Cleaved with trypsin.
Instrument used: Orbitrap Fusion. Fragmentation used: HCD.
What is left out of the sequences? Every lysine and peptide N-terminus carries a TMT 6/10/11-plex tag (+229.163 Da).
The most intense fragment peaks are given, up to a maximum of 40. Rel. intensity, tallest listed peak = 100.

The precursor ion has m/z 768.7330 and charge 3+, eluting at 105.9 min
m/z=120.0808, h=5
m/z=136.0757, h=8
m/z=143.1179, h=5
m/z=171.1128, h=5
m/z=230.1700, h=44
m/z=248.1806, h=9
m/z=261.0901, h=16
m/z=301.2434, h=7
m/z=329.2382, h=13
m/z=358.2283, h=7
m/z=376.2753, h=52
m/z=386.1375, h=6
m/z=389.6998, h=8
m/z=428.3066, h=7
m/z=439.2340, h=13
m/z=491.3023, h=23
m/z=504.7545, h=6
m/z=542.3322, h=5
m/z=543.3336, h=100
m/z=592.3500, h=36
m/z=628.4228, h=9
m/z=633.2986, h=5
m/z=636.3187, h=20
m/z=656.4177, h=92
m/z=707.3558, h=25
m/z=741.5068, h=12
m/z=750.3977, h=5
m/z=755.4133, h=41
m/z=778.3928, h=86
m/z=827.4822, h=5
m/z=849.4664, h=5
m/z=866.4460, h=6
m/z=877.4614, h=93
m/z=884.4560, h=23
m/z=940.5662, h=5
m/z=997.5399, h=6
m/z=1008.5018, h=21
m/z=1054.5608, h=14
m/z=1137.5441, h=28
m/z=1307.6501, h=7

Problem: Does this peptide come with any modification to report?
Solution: None.

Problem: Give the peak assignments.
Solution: 376.2753 (y1 +K); 491.3023 (y2 +D); 592.3500 (y3 +T); 755.4133 (y4 +Y); 884.4560 (y5 +E); 997.5399 (y6 +L); 1054.5608 (y7 +G); 358.2283 (b1 +Q); 636.3187 (b3 +YD); 707.3558 (b4 +A); 778.3928 (b5 +A); 877.4614 (b6 +V); 1008.5018 (b7 +M); 1137.5441 (b8 +E); 1307.6501 (b10 +LG); 866.4460 (y5-H2O); 750.3977 (a5); 849.4664 (a6); 143.1179 (internal AV-CO); 171.1128 (internal AV); 261.0901 (internal ME); 136.0757 (imm Y); 230.1700 (tag ion)

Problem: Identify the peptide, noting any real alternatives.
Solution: {"QYDAAVMELGLEYTDK": "almost certain, 99%"}